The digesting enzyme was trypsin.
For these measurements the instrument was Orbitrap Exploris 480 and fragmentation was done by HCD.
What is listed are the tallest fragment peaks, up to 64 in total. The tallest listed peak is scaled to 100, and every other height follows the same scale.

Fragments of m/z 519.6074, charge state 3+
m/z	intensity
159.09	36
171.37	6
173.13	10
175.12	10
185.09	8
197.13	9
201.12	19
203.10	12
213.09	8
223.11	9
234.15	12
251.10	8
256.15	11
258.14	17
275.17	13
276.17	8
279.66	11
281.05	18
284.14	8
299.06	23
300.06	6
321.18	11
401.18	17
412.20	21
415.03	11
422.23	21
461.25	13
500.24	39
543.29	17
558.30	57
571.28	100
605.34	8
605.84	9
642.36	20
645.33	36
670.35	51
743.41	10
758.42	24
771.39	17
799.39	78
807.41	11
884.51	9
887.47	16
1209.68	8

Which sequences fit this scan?
RDEVAVELSPWQK
P(correct): 0.99

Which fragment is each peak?
- immonium W, 159.09
- int(LS-CO), 173.13
- int(SP), 185.09
- int(LS), 201.12
- y2-NH3, 258.14
- y2, 275.17
- y4²⁺, 279.66
- b3, 401.18
- int(PWQ), 412.20
- y3, 461.25
- b4, 500.24
- a5, 543.29
- y4, 558.30
- b5, 571.28
- a6, 642.36
- y5, 645.33
- b6, 670.35
- y6, 758.42
- b7, 799.39
- y7, 887.47

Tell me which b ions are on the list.
b3, b4, b5, b6 and b7.

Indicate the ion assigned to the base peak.
At m/z 571.28 the ion is b5, which denotes the first 5 residues (RDEVA), charge 1+.

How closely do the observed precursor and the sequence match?
Using the theoretical m/z of 519.6071, one obtains an error of +0.6 ppm.

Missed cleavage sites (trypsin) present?
The count is 1, after R1.